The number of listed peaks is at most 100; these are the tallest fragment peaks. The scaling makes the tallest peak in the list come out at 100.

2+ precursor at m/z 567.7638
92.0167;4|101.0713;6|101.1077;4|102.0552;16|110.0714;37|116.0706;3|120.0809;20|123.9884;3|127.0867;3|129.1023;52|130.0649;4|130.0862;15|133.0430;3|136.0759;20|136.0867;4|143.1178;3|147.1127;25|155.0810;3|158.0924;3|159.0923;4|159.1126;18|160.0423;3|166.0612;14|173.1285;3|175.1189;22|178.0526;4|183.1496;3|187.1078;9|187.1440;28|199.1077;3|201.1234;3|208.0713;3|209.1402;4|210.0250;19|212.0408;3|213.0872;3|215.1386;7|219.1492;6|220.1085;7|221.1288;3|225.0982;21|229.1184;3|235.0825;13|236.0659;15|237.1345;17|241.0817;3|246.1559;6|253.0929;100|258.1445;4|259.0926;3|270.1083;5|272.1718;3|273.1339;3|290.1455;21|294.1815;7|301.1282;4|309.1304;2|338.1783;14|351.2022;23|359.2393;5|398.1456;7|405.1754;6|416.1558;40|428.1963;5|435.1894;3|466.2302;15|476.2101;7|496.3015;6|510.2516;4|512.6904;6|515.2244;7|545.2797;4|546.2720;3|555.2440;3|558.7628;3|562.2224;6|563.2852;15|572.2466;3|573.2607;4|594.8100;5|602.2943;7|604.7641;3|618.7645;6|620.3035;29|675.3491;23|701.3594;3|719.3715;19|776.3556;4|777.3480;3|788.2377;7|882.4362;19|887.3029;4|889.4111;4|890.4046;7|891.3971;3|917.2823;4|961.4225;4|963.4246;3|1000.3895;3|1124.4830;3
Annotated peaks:
| m/z | ion |
|---|---|
| 147.1127 | y1 |
| 294.1815 | y2 |
| 351.2022 | y3 |
| 466.2302 | y4 |
| 563.2852 | y5 |
| 620.3035 | y6 |
| 719.3715 | y7 |
| 882.4362 | y8 |
| 510.2516 | y9++ |
| 253.0929 | b2 |
| 416.1558 | b3 |
| 515.2244 | b4 |
| 572.2466 | b5 |
| 129.1023 | y1-H2O |
| 130.0862 | y1-NH3 |
| 235.0825 | b2-H2O |
| 398.1456 | b3-H2O |
| 225.0982 | a2 |
| 558.7628 | prec-H2O++ |
| 127.0867 | internal GP-CO |
| 155.0810 | internal GP |
| 213.0872 | internal PN[Deamidated] |
| 270.1083 | internal GPN[Deamidated] |
| 273.1339 | internal HY-CO |
| 301.1282 | internal HY |
| 101.1077 | imm(K) |
| 110.0714 | imm(H) |
| 120.0809 | imm(F) |
| 136.0759 | imm(Y) |
Possible peptides:
#1 DHYVGPN[Deamidated]GFK - firm, 99%
Mods: deamidation on N7 | Elemental formula: C52H71N13O16 | Intensity explained: 53% | Bonds covered: 9 of 9 | Protein: Laminin subunit gamma-2 (LAMC2, Q13753) | Species: Homo sapiens | Order not shown by the fragments: none

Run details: Organism: Homo sapiens. Peptides were fragmented with HCD.